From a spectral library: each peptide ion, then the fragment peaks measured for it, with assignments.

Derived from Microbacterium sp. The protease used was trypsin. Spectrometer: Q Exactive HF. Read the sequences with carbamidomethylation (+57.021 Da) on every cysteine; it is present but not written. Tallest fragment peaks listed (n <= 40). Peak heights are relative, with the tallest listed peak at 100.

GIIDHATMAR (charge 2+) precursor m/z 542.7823
84.045 2
84.081 5
86.097 100 imm. L/I
101.071 2
110.072 26 imm. H
112.087 2 imm. R-17
129.102 13
136.075 2
141.103 2
143.106 3
143.118 64 a2
146.060 7
147.112 2
158.093 3 y1-17
171.113 26 b2
174.055 3
175.119 16 y1
209.103 4 HA internal
225.098 3 DH-28 internal
229.118 2 ID internal
253.092 10 DH internal
377.200 3 y3
478.242 16 y4
549.281 29 y5
686.340 36 y6
707.320 3
708.331 2
801.368 33 y7
914.454 15 y8
Confidence: high, 99%

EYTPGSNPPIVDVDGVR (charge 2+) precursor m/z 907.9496
155.082 6 PG internal
175.119 7 y1
242.114 7 PGS internal
265.120 8 a2
293.112 6 b2
331.209 26 y3
338.143 7
356.156 30 PGSN internal
376.151 6 b3-18
545.302 8 y5
969.531 38 y9
1066.589 100 y10
1180.641 7 y11
1267.682 6 y12
1324.678 8 y13
1421.750 19 y14
Confidence: high, 99%

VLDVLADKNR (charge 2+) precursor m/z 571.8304
86.097 100 imm. L/I
101.071 8
112.087 3 imm. R-17
129.066 6
129.102 3
175.119 16 y1
185.165 77 a2
187.108 14 DV-28 internal
201.123 8 LD-28 internal
213.160 33 b2
215.103 7 DV internal
229.118 12 LD internal
242.151 4
289.161 5 y2
306.158 3
328.187 64 b3
357.175 5
399.264 8
417.257 24 y3
427.256 8 b4
441.271 3 LDVL internal
443.218 12
465.755 1 y8(2+)
532.285 11 y4
558.245 7
603.321 45 y5
673.271 13
699.381 2 y6-17
716.405 52 y6
786.354 11
815.474 20 y7
842.435 1
883.363 2
901.384 23
912.486 1 y8-18
913.478 3 y8-17
929.468 1
930.502 61 y8
1014.470 3
1043.592 6 y9
Confidence: high, 99%